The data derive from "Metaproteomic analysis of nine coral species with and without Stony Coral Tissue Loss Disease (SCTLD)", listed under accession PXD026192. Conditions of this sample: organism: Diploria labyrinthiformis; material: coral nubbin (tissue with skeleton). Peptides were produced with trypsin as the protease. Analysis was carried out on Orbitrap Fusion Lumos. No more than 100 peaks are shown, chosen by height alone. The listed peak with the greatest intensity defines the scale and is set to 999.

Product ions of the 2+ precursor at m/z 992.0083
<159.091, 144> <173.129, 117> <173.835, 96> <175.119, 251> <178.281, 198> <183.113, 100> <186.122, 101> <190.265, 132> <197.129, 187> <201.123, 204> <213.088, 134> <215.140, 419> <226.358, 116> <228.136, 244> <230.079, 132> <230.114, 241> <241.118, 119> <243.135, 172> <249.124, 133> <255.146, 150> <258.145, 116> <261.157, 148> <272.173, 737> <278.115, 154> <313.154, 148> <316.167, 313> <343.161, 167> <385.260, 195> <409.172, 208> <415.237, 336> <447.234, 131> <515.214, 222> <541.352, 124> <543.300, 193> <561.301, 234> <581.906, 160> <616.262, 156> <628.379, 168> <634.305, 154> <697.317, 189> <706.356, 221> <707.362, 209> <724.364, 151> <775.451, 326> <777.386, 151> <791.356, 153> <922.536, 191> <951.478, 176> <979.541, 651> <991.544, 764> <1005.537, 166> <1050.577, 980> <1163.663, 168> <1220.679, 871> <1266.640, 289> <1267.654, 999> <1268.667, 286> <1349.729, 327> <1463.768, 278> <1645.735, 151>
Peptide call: EIYNNEGIAGFFSGVIPR (0.99)
Theoretical neutral mass: 1981.9898 Da; Precursor error: +6.2 ppm; Matched intensity: 39%; Bond coverage: 13 of 17; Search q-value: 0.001
Assignments:
175.119,y1
272.173,y2
385.260,y3
541.352,y5
628.379,y6
775.451,y7
979.541,y9
1050.577,y10
1163.663,y11
1220.679,y12
1349.729,y13
1463.768,y14
243.135,b2
255.146,y2-NH3
215.140,a2
278.115,internal-YN